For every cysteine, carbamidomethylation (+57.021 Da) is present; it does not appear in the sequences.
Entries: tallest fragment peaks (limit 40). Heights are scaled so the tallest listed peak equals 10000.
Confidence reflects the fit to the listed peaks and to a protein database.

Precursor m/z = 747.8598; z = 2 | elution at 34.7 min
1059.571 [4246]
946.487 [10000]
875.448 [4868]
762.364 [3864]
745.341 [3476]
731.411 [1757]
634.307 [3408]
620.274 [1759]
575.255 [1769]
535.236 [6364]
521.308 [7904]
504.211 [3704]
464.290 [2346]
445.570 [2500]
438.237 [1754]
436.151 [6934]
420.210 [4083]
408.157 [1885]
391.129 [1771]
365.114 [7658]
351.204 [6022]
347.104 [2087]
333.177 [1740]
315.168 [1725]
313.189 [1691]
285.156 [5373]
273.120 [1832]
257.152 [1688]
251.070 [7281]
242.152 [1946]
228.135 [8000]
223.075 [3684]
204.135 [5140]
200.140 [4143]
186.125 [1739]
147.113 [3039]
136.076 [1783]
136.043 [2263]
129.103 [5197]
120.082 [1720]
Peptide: M(diox)SNALAIQVDSEGK (confidence 0.85)
Error: +1.3 ppm
Taxon: Homo sapiens
Precursor neutral mass: 1493.705 Da
Order taken from the database: M1-S2
Peak labels: 129.103 -> y1-H2O, 136.043 -> a1, 147.113 -> y1, 186.125 -> y2-H2O, 200.140 -> internal QV-CO, 204.135 -> y2, 223.075 -> a2, 228.135 -> internal QV, 242.152 -> internal IQ, 251.070 -> b2, 273.120 -> internal SNA, 313.189 -> internal AIQ, 315.168 -> y3-H2O, 333.177 -> y3, 347.104 -> b3-H2O, 365.114 -> b3, 408.157 -> a4, 420.210 -> y4, 436.151 -> b4, 535.236 -> y5, 620.274 -> b6, 634.307 -> y6, 745.341 -> y7-NH3, 762.364 -> y7, 875.448 -> y8, 946.487 -> y9, 1059.571 -> y10

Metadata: The sample under study is from Homo sapiens. Sample details: strain: Flp-In T-REx HEK293; material: cell lysate; genotype: stable expression of EGFP-CALCOCO1; treatment: bait: EGFP-CALCOCO1; extract: GFP immunoprecipitate. Proteolytic enzyme: trypsin. MS instrument: Q Exactive | fragmentation: HCD.